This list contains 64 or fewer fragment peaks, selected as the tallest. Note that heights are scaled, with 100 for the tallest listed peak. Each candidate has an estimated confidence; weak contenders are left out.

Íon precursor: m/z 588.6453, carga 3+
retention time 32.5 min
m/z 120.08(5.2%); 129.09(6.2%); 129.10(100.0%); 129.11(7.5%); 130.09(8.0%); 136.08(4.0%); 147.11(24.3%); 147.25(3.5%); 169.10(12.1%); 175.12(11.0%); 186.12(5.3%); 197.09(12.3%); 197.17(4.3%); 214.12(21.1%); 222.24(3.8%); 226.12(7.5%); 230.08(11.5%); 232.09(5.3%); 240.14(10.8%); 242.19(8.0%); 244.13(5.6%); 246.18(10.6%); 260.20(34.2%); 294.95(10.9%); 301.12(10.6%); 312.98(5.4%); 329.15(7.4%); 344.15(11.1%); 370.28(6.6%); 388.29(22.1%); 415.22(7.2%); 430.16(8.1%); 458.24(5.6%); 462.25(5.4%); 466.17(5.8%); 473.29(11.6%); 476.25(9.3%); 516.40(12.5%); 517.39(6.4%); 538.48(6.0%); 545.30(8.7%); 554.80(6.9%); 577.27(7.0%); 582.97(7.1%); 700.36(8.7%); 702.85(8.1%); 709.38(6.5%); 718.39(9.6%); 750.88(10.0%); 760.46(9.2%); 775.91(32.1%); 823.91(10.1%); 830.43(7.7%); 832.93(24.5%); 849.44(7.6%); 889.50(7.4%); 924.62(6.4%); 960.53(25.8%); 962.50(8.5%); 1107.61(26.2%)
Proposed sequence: VNDAEKFAEEDKKLK
Match probability: 0.99
Close rivals: none
Formula: C77H126N20O27 | Theoretical neutral mass: 1762.9101 Da | Error: +2.2 ppm | Bonds covered: 11 of 14 | Source protein: Endoplasmic reticulum chaperone BiP (HSPA5, P11021) | Position in protein: 542-556 | Taxon: Homo sapiens | Neutral mass: 1762.914 Da
Peak labels:
147.11,y1+
260.20,y2+
388.29,y3+
516.40,y4+
760.46,y6+
889.50,y7+
960.53,y8+
1107.61,y9+
718.39,y12++
775.91,y13++
832.93,y14++
214.12,b2+
329.15,b3+
129.10,y1-H2O+
130.09,y1-NH3+
242.19,y2-H2O+
370.28,y3-H2O+
545.30,y9-H2O++
709.38,y12-H2O++
197.09,b2-NH3+
186.12,a2+
582.97,precursor-NH3+++
230.08,internal-ND
244.13,internal-DK
301.12,internal-NDA
430.16,internal-NDAE
476.25,internal-AEKF
120.08,imm(F)

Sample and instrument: The specimen is from Homo sapiens. Tandem mass spectra were obtained by HCD.